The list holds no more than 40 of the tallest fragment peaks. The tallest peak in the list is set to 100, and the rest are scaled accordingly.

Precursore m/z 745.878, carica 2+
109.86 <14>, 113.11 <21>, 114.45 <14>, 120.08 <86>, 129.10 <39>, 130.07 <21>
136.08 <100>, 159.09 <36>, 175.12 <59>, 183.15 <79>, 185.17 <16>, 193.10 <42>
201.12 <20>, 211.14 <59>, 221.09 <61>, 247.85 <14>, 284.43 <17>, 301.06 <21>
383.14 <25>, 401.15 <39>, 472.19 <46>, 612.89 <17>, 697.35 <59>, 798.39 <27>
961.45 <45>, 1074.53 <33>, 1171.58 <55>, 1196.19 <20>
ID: GYVPLYTPFFMR (0.99)
Modified residues: none | Calculated mass: 1489.7428 Da | Matched intensity: 65% | Cleavages seen: 7 of 11 | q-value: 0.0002 | Protein match: serine--tRNA ligase (RRG08_001416, A0AAE1DK78) | Order not shown by the fragments: G1-Y2, P8-M11
Ion assignments: 175.12: y1, 697.35: y5, 798.39: y6, 961.45: y7, 1074.53: y8, 1171.58: y9, 221.09: b2, 193.10: a2, 183.15: internal-PL-CO, 211.14: internal-PL, 120.08: imm F, 136.08: imm Y

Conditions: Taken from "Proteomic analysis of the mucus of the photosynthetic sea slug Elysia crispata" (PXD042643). The sample material stems from Elysia crispata. Mucus extracted in Tris/urea/SDS buffer, reduced, alkylated, acetone-precipitated; SDS-PAGE, in-gel trypsin digestion; nanoLC (EASY-Spray C18, 120 min gradient) on Q Exactive Orbitrap MS/MS. Recorded for this sample: material: mucus; time: adult. Proteins were cut into peptides with trypsin. These are HCD spectra acquired on Q Exactive.